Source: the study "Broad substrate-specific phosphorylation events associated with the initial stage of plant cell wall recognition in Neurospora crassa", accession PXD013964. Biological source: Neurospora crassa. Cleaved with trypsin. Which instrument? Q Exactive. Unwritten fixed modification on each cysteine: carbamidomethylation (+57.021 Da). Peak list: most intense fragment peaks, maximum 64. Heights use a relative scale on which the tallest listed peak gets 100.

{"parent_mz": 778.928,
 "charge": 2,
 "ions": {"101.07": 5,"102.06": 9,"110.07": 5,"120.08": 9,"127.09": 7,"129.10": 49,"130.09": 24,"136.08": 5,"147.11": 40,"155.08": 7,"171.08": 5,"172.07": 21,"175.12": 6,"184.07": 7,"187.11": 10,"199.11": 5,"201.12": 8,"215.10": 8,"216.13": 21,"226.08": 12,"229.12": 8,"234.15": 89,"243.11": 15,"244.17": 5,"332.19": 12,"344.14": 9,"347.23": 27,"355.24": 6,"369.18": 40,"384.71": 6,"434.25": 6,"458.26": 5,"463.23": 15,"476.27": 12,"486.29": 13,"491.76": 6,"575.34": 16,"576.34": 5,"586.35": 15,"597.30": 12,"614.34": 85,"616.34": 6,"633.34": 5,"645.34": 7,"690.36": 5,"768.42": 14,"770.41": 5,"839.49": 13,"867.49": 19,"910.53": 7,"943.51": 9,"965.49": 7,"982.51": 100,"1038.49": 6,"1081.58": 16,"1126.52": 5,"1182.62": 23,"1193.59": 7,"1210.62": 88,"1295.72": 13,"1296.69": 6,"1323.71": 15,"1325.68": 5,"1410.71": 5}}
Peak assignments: 982.51 (b9), 234.15 (y2), 1210.62 (b11), 614.34 (b5), 129.10 (y1-H2O), 369.18 (internal PGVD), 147.11 (y1), 347.23 (y3), 130.09 (y1-NH3), 1182.62 (a11), 216.13 (y2-H2O), 867.49 (b8), 1081.58 (b10), 575.34 (y5), 586.35 (a5), 1323.71 (b12), 768.42 (b7), 1295.72 (a12), 486.29 (b4), 839.49 (a8), 476.27 (y4), 597.30 (b11-NH3 2+), 187.11 (internal VD-CO), 943.51 (y9), 344.14 (internal DVE), 102.06 (immonium E), 215.10 (internal VD), 229.12 (internal VE), 201.12 (internal IS), 965.49 (b9-NH3), 155.08 (internal PG), 127.09 (internal PG-CO), 1193.59 (b11-NH3), 491.76 (b9 2+), 384.71 (b7 2+), 434.25 (b8 2+), 355.24 (b3), 101.07 (immonium Q), 458.26 (y4-H2O), 770.41 (prec-NH3 2+), 690.36 (y6)
Top hit: RVVMQPGVDVEISK - 0.99
PTMs: none | Elemental formula: C67H117N19O21S | Calculated monoisotopic mass: 1555.8392 Da | Intensity explained: 83% | Backbone bonds with an ion: 10 of 13 | Protein: 60S ribosomal protein L9 (NCU02744, Q7SGA6) | Species: Neurospora crassa | Residues the ladder does not order: R1-V3, P6-G7